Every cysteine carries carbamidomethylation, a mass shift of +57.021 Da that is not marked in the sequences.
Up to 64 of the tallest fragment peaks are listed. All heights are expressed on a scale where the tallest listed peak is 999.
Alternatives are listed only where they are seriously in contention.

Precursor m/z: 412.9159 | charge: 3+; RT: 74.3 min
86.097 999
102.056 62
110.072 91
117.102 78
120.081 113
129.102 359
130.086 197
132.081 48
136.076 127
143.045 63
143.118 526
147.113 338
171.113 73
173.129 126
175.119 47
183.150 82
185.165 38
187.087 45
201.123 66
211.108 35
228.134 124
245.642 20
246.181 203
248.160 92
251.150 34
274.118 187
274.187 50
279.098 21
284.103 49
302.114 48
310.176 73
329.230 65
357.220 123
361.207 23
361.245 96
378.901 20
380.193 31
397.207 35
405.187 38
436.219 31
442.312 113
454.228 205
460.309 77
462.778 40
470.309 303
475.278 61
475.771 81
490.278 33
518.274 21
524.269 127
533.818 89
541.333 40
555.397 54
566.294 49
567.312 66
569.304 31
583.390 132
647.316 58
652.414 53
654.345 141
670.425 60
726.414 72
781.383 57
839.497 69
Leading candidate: RSILLSIGSYK - 90% or GIVQLHELSLK - 5%
More than one peptide fits the precursor and some of the fragments.
Mods: none; Calculated mass: 1235.7238 Da; Share of listed intensity explained: 62%; Bonds covered: 8 of 10; Measured neutral mass: 1235.726 Da; Order not shown by the fragments: R1-I3
Marked peaks, taking the likeliest candidate: 147.113 is y1 | 310.176 is y2 | 397.207 is y3 | 454.228 is y4 | 567.312 is y5 | 654.345 is y6 | 357.220 is b3 | 470.309 is b4 | 583.390 is b5 | 670.425 is b6 | 129.102 is y1-H2O | 130.086 is y1-NH3 | 436.219 is y4-H2O | 652.414 is b6-H2O | 329.230 is a3 | 442.312 is a4 | 555.397 is a5 | 143.118 is int IG-CO | 171.113 is int IG | 173.129 is int SI-CO | 201.123 is int SI | 86.097 is imm. L/I | 136.076 is imm. Y

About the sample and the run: The sample derives from Nematostella vectensis. Protease: trypsin. Setup: Q Exactive, HCD.